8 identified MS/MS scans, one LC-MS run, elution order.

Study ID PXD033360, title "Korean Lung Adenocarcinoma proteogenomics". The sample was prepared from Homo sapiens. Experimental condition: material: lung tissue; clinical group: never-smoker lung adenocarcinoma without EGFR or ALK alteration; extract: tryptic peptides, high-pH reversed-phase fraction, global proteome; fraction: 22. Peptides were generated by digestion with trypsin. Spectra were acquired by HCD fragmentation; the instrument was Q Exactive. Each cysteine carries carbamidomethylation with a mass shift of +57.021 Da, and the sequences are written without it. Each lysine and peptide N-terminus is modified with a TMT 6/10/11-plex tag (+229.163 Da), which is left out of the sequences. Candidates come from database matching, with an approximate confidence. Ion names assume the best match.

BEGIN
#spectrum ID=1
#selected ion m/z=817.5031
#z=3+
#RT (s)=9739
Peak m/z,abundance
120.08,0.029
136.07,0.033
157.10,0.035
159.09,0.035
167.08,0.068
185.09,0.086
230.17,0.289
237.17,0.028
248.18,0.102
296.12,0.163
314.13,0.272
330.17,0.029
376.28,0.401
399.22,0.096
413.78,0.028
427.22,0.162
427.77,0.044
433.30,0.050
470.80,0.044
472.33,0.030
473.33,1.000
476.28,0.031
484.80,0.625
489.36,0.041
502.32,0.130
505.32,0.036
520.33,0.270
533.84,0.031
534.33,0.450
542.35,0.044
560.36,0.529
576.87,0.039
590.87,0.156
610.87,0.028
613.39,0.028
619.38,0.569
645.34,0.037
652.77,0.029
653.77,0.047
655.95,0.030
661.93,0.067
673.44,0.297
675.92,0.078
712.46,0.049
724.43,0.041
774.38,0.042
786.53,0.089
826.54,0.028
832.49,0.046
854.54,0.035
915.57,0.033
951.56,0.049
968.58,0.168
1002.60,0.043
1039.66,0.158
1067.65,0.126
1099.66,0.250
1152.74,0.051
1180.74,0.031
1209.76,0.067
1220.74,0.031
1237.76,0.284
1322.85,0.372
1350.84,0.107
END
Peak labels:
- 473.33: y2
- 484.80: b7^2
- 619.38: b10^2
- 560.36: y3
- 534.33: b8^2
- 376.28: y1
- 1322.85: a11
- 673.44: y4
- 230.17: whole tag
- 1237.76: b10
- 314.13: internal PSE
- 1099.66: y8
- 968.58: b7
- 296.12: internal PSE-H2O
- 427.22: internal IPSE
- 1039.66: a8
- 590.87: b9^2
- 1067.65: b8
- 1350.84: b11
- 786.53: y5
- 185.09: internal PS
- 675.92: b11^2
- 167.08: internal PS-H2O
- 1209.76: a10
- 1152.74: a9
- 951.56: b7-NH3
- 832.49: b14^2
- 427.77: b6^2
- 542.35: y3-H2O
- 1002.60: y7
- 724.43: b5-NH3
- 157.10: internal PS-CO
- 854.54: b6
- 915.57: y6
- 1180.74: b9
- 1220.74: b10-NH3
- 476.28: b7-NH3^2
- 330.17: internal SEI
- 237.17: y2^2
- 610.87: b10-NH3^2
- 826.54: a6
Top candidate: RINAGLNVIGIPSEIISPK via the M+1 peak, probability 0.99

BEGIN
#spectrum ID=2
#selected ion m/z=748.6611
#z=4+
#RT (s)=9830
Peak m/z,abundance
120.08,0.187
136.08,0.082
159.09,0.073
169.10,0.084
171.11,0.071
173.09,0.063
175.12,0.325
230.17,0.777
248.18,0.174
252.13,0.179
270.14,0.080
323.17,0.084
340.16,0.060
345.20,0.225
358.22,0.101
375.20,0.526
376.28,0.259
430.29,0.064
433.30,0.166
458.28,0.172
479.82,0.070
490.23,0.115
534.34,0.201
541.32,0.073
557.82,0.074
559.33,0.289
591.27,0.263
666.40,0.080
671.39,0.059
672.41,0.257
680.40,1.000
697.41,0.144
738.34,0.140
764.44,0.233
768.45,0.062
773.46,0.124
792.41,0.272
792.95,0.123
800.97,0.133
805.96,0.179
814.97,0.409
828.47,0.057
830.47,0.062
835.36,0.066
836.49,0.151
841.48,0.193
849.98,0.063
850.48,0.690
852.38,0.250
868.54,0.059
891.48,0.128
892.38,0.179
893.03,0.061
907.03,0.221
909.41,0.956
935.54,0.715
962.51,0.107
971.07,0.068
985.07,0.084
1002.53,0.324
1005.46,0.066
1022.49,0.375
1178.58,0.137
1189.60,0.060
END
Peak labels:
- 680.40: b8^2
- 909.41: y8
- 230.17: whole tag
- 935.54: b14^2
- 850.48: b12^2
- 375.20: y3
- 814.97: b11^2
- 1022.49: y9
- 175.12: y1
- 1002.53: b7
- 559.33: b3
- 591.27: y5
- 672.41: b4
- 852.38: y7
- 764.44: b10^2
- 345.20: b1
- 907.03: b13^2
- 841.48: b12-H2O^2
- 120.08: F immonium
- 805.96: b11-H2O^2
- 892.38: y8-NH3
- 252.13: internal PAT-H2O
- 458.28: b2
- 738.34: y6
- 1178.58: y11
- 773.46: b5
- 490.23: y4
- 169.10: internal PA
- 985.07: b15^2
- 270.14: internal PAT
- 541.32: b3-H2O
- 171.11: internal IG
- 1005.46: y9-NH3
- 835.36: y7-NH3
- 430.29: a2
- 173.09: internal AT
- 671.39: b8-H2O^2
Top candidate: DITLTNDKPATAIGVIGNFTDAER via the M+1 peak, probability 0.99

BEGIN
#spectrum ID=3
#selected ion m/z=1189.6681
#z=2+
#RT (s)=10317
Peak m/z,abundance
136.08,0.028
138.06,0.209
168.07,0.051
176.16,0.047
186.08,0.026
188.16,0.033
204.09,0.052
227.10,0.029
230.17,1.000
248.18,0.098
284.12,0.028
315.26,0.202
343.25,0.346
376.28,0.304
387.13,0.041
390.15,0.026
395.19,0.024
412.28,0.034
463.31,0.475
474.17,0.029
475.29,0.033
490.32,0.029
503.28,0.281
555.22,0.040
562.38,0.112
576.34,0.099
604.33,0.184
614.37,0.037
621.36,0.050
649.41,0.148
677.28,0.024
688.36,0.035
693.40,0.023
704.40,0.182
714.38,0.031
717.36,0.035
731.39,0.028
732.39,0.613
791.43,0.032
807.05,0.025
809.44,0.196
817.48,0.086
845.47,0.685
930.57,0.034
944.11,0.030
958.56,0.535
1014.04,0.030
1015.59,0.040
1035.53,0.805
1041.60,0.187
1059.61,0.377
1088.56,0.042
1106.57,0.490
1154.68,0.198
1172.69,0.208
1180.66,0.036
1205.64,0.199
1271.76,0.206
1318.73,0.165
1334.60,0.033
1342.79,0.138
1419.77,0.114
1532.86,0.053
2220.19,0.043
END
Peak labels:
- 230.17: whole tag
- 1035.53: y7
- 845.47: b5
- 732.39: b4
- 958.56: b6
- 1106.57: y8
- 463.31: y2
- 1059.61: b7
- 343.25: b1
- 376.28: y1
- 503.28: b2
- 1172.69: b8
- 1271.76: b9
- 315.26: a1
- 1205.64: y9
- 1154.68: b8-H2O
- 809.44: y5
- 1041.60: b7-H2O
- 604.33: b3
- 704.40: a4
- 1318.73: y10
- 649.41: y4
- 1342.79: b10
- 1419.77: y11
- 562.38: y3
- 576.34: a3
- 817.48: a5
- 1532.86: y12
- 1088.56: y8-H2O
- 387.13: internal PEC
- 1180.66: precursor-NH3^2
- 930.57: a6
- 475.29: a2
- 791.43: y5-H2O
- 714.38: b4-H2O
- 227.10: internal PE
- 474.17: internal PECS
- 390.15: internal CTQ
Top candidate: ICTQLLTLVAPECSVSK via the M+1 peak, probability 0.99

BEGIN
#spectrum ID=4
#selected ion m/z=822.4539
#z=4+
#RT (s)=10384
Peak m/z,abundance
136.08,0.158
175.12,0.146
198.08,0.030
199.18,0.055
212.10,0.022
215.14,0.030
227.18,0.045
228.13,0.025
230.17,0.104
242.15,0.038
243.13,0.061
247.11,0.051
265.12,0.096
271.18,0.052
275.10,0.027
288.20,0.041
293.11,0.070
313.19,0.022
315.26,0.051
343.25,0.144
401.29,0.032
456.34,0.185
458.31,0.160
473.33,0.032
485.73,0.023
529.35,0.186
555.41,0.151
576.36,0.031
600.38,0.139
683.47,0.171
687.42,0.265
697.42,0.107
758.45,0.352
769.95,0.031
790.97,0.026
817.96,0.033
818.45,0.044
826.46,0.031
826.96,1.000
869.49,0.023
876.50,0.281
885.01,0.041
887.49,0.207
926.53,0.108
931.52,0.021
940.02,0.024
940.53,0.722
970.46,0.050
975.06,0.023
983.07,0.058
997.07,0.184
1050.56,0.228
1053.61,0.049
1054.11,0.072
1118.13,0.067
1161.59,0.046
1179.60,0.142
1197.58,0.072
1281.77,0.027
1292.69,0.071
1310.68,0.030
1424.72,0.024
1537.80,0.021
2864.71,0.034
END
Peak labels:
- 826.96: b13^2
- 940.53: b15^2
- 758.45: y8
- 876.50: b14^2
- 687.42: y7
- 1050.56: y10
- 887.49: y9
- 529.35: y5
- 456.34: b2
- 997.07: b16^2
- 683.47: b4
- 458.31: y4
- 136.08: Y immonium
- 555.41: b3
- 175.12: y1
- 343.25: b1
- 1179.60: y11
- 600.38: y6
- 697.42: b10^2
- 230.17: whole tag
- 265.12: internal EY-CO
- 1054.11: b17^2 iso1
- 1292.69: y12
- 293.11: internal EY
- 1118.13: b18^2
- 243.13: internal LE
- 199.18: internal LL-CO
- 271.18: y2-NH3
- 315.26: a1
- 1053.61: b17^2
- 1161.59: y11-H2O
- 227.18: internal LL
- 818.45: b13-NH3^2
- 288.20: y2
- 242.15: internal QL
- 817.96: b13-H2O^2
- 401.29: y3
- 576.36: b8^2
- 215.14: internal LE-CO
- 275.10: internal EY-H2O
- 228.13: internal VQ
- 869.49: y9-H2O
- 212.10: internal PN
- 313.19: internal AAGL
- 931.52: b15-H2O^2
Top candidate: LIVQPNTRLEGSDVQLLEYEASAAGLIR via the M+2 peak, probability 0.99

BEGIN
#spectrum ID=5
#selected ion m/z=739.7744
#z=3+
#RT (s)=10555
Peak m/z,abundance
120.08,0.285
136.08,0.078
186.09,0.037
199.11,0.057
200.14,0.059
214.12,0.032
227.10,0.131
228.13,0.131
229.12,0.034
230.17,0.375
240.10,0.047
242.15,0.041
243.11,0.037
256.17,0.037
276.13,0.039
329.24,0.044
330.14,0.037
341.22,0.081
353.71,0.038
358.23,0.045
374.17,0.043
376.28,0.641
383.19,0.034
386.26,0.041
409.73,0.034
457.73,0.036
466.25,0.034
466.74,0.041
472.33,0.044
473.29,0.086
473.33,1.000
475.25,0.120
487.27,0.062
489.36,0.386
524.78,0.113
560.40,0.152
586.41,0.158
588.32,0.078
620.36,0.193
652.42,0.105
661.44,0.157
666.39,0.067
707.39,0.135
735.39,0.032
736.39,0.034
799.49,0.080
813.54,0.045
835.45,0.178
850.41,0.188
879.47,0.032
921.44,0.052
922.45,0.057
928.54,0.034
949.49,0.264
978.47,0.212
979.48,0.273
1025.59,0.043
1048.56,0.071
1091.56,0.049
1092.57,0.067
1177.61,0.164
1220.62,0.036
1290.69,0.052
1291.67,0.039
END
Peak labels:
- 473.33: y2
- 376.28: y1
- 230.17: whole tag
- 120.08: F immonium
- 949.49: b7
- 620.36: b4
- 835.45: b6
- 1177.61: b9
- 586.41: y3
- 707.39: b5
- 228.13: internal LN
- 473.29: b3
- 341.22: internal LLN
- 1048.56: b8
- 200.14: internal LN-CO
- 1290.69: b10
- 813.54: y5
- 329.24: b1
- 386.26: b2
- 330.14: internal SQN
- 243.11: internal QN
- 229.12: internal VE
- 214.12: internal NV
Top candidate: VGSFSQNVELLNLLPK via the M+1 peak, probability 0.99

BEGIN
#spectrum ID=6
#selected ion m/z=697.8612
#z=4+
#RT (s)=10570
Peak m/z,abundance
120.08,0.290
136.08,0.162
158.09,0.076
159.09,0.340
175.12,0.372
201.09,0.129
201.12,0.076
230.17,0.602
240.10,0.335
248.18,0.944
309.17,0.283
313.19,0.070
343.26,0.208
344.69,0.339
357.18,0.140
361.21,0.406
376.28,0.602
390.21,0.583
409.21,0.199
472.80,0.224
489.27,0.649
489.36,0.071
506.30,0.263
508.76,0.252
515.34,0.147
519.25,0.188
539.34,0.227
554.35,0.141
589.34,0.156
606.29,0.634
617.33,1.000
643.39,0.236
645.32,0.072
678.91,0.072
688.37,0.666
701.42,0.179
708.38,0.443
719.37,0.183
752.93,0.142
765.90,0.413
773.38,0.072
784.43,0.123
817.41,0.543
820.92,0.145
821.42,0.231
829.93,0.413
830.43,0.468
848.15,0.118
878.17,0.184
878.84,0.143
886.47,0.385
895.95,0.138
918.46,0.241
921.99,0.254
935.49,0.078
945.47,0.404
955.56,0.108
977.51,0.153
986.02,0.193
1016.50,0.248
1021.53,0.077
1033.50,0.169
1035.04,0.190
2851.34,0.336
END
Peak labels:
- 617.33: b3
- 688.37: b4
- 489.27: b2
- 606.29: y6
- 230.17: whole tag
- 390.21: y4
- 817.41: b5
- 830.43: y15^2 iso1
- 708.38: y13^2
- 765.90: y14^2
- 829.93: y15^2
- 361.21: b1
- 945.47: b6
- 886.47: y16^2
- 175.12: y1
- 921.99: y17^2
- 1016.50: b7
- 918.46: y9
- 821.42: y15-NH3^2
- 986.02: y18^2
- 1035.04: b16^2
- 519.25: y5
- 719.37: y7
- 1033.50: y10
- 589.34: a3
- 977.51: y18-NH3^2
- 820.92: y15-H2O^2
- 357.18: internal LQD
- 201.09: internal AE
- 935.49: b14^2
- 201.12: internal IS
- 158.09: y1-NH3
- 313.19: internal QAL
Top candidate: MQQAEQALQDILRDAQISEGASR via the M+1 peak, probability 0.99

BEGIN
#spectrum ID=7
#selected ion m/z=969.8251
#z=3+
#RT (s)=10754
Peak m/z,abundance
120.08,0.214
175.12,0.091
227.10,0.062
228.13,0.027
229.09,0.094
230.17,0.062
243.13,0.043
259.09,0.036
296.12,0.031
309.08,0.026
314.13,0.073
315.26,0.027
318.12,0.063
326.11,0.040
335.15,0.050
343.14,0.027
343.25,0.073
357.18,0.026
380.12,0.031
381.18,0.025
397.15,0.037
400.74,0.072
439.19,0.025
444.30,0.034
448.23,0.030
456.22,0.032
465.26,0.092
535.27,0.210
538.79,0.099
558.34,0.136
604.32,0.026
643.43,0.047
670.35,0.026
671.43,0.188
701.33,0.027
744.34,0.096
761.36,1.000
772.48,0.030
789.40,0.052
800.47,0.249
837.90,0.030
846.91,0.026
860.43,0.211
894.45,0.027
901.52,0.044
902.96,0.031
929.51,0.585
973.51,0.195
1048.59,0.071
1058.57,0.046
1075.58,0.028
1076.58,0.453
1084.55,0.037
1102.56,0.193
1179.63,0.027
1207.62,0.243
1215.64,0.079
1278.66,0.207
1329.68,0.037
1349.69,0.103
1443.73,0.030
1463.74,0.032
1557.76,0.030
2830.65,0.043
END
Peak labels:
- 761.36: y6
- 929.51: b6
- 1076.58: b7
- 800.47: b5
- 1207.62: b8
- 120.08: F immonium
- 860.43: y7
- 535.27: y4
- 1278.66: b9
- 973.51: y8
- 1102.56: y9
- 671.43: b4
- 558.34: b3
- 1349.69: b10
- 744.34: y6-NH3
- 229.09: internal NN
- 175.12: y1
- 1215.64: y10
- 343.25: b1
- 314.13: internal PES
- 1048.59: a7
- 318.12: y2-NH3
- 230.17: whole tag
- 227.10: internal PE
- 335.15: y2
- 643.43: a4
- 1058.57: b7-H2O
- 901.52: a6
- 243.13: internal LE
- 1084.55: y9-H2O
- 1329.68: y11
- 259.09: internal EE
- 444.30: b2
- 456.22: internal NNNL
- 1463.74: b11
- 296.12: internal PES-H2O
- 448.23: y3
- 1557.76: y13
- 1443.73: y12
- 772.48: a5
- 1179.63: a8
- 343.14: internal NNN
- 228.13: internal NL
- 315.26: a1
- 357.18: internal NLE
- 381.18: y6^2
Top candidate: LTNLEEFMAANNNLELVPESLCR via the M+1 peak, probability 0.99

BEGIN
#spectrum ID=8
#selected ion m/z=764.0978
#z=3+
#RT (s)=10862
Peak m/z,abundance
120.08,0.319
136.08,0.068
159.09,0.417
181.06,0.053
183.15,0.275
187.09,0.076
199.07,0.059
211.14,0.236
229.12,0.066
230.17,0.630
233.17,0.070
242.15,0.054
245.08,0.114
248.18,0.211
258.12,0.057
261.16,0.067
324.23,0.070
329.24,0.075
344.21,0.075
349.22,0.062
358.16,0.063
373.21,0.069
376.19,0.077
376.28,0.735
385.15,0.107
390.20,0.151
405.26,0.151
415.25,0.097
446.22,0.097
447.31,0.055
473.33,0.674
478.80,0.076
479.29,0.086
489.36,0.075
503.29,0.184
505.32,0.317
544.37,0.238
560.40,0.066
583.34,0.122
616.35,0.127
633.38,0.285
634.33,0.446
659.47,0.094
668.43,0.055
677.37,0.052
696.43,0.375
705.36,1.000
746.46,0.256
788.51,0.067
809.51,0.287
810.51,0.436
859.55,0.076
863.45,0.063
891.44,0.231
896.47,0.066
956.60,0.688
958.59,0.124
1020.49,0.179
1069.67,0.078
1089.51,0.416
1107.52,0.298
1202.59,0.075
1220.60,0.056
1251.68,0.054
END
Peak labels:
- 705.36: b4
- 376.28: y1
- 956.60: y6
- 230.17: whole tag
- 634.33: b3
- 159.09: W immonium
- 1089.51: b7-H2O
- 505.32: y2
- 1107.52: b7
- 633.38: y3
- 183.15: internal IP-CO
- 746.46: y4
- 211.14: internal IP
- 891.44: b5
- 503.29: b2
- 1020.49: b6
- 390.20: b1
- 616.35: y3-NH3
- 859.55: y5
- 1202.59: b8-H2O
- 324.23: internal IIP
- 863.45: a5
- 258.12: internal AW
- 1220.60: b8
- 242.15: internal LQ
- 677.37: a4
Top candidate: CLMAWESIIPLLQEK via the M+1 peak, probability 0.99